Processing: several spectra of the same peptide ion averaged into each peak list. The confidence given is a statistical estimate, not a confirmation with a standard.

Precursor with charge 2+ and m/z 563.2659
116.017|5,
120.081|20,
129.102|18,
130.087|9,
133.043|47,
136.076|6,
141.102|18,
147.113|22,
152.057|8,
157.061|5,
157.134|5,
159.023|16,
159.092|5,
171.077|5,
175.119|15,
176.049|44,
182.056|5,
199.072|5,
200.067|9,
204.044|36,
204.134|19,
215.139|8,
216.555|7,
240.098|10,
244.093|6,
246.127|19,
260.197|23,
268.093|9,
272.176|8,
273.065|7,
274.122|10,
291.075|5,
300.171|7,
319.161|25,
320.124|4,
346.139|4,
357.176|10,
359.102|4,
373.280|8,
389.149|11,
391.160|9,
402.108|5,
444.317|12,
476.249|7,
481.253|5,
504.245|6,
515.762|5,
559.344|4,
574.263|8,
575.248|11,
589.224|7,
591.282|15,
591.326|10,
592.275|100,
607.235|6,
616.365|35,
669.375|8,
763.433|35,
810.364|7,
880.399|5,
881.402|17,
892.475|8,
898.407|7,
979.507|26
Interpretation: (carb)-CSEFGDAIIK (prob. 99%)
Backbone bonds with an ion: 9 of 9
Order not shown by the fragments: none
What each peak is: 120.081 [F immonium]; 129.102 [y1-H2O]; 130.087 [y1-NH3]; 147.113 [y1]; 244.093 [int GDA]; 260.197 [y2]; 300.171 [y6-NH3^2]; 320.124 [int FGD]; 357.176 [int GDAI]; 373.280 [y3]; 391.160 [int FGDA]; 444.317 [y4]; 481.253 [y9-H2O^2]; 559.344 [y5]; 616.365 [y6]; 763.433 [y7]; 892.475 [y8]; 979.507 [y9]

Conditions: The sample is from Escherichia coli. Ion dissociation was performed by HCD.